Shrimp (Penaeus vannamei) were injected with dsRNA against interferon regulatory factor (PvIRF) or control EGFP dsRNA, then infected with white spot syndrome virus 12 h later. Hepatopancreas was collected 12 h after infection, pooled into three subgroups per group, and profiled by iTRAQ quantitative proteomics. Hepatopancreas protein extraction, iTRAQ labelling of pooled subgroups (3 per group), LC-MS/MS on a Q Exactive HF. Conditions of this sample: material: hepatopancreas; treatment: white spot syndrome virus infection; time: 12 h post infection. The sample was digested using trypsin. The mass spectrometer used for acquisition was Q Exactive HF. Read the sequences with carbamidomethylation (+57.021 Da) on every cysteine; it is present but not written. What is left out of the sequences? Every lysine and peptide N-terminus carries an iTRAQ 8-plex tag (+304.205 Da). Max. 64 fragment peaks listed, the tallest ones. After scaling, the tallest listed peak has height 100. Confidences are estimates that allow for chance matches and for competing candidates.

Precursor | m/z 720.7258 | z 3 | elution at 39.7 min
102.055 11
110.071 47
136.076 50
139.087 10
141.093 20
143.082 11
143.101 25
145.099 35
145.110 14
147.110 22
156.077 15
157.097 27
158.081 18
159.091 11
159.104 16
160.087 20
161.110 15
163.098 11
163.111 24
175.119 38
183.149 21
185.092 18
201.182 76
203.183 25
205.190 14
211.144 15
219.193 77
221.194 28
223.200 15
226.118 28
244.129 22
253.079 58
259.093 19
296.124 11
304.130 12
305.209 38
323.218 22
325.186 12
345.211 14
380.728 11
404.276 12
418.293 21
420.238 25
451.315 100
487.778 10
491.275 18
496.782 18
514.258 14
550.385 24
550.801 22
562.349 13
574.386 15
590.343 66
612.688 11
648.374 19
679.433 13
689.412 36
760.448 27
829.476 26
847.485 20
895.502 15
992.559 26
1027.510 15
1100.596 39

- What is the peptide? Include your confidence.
  DAVVASFSSPSEEVK, probability 99%

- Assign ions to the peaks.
  102.06 = imm E; 305.21 = cleaved tag; 420.24 = b1; 451.32 = y1; 487.78 = y6-18(2+); 491.28 = b2; 496.78 = y6(2+); 550.39 = y2; 562.35 = a3; 590.34 = b3; 679.43 = y3; 689.41 = b4; 760.45 = b5; 829.48 = b6-18; 847.49 = b6; 895.50 = y5; 992.56 = y6